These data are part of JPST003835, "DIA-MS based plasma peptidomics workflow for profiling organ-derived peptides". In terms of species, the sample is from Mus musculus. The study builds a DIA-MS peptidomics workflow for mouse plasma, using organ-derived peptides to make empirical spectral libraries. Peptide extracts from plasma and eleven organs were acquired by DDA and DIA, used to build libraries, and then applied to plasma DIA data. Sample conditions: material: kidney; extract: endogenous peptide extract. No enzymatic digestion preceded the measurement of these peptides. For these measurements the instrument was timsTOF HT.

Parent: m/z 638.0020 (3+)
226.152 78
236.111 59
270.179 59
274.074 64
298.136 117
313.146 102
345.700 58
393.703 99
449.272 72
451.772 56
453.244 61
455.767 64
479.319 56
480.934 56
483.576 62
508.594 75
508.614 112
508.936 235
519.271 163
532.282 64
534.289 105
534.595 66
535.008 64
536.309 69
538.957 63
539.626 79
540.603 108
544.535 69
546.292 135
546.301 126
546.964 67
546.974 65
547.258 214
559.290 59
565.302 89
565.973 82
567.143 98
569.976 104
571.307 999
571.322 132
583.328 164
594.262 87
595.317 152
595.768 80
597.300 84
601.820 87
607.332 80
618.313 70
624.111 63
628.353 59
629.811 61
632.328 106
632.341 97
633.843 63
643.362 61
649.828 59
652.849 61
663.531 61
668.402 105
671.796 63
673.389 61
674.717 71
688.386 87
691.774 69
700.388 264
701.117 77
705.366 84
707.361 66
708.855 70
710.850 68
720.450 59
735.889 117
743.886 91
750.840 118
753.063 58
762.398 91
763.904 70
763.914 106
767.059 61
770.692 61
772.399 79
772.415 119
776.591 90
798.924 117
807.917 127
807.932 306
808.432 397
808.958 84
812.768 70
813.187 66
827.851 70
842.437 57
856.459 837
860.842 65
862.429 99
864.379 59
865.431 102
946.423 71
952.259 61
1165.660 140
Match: [Acetyl]-SAPAGSPHPAAGARMPPKLG, good
Chemical formula: C83H134N26O24S; Mass error: +3.0 ppm; Bonds covered: 6 of 19; Protein match: SEC24 homolog B, COPII coat complex component (Sec24b, Q80ZX0); Taxon: Mus musculus; Observed mass: 1910.984 Da; Residues the ladder does not order: S1-A2, G5-S6, P7-H8, P9-K18, L19-G20
Interpreted peaks: 1165.660 [y12], 583.328 [y12^2], 700.388 [y14^2], 772.415 [y16^2], 807.932 [y17^2], 538.957 [y17^3], 856.459 [y18^2], 571.307 [y18^3], 298.136 [b3], 862.429 [b18^2], 763.904 [y16-NH3^2], 798.924 [y17-H2O^2], 632.328 [p-NH3^3], 808.432 [y17^2 M+1]